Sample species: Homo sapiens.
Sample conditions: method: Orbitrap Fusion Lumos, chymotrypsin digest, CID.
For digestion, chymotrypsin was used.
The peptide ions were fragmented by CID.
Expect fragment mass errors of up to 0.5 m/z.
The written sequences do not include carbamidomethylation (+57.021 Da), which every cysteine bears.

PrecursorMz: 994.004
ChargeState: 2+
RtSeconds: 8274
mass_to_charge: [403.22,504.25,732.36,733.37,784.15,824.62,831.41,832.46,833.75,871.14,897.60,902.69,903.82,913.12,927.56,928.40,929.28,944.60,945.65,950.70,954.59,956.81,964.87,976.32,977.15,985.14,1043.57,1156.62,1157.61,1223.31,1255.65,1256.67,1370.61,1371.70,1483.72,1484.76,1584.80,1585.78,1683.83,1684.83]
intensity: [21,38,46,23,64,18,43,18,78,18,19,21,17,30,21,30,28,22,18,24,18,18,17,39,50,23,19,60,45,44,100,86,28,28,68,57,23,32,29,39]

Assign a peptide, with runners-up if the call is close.
NTIDDLKDQIVDLTVGNN (prob. 0.99)

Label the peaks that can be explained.
403.22: y4
504.25: y5
732.36: y7
733.37: y7 isotope
831.41: y8
832.46: y8 isotope
871.14: b16++
927.56: y9-NH3
944.60: y9
985.14: precursor-H2O++
1043.57: b9
1156.62: b10
1157.61: b10 isotope
1255.65: b11
1256.67: b11 isotope
1370.61: b12
1371.70: b12 isotope
1483.72: b13
1484.76: b13 isotope
1584.80: b14
1683.83: b15

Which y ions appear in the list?
y4, y5, y7, y8 and y9.

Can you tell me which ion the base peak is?
The ion observed at m/z 1255.65 is b11. It represents the first 11 residues (NTIDDLKDQIV), charge 1+.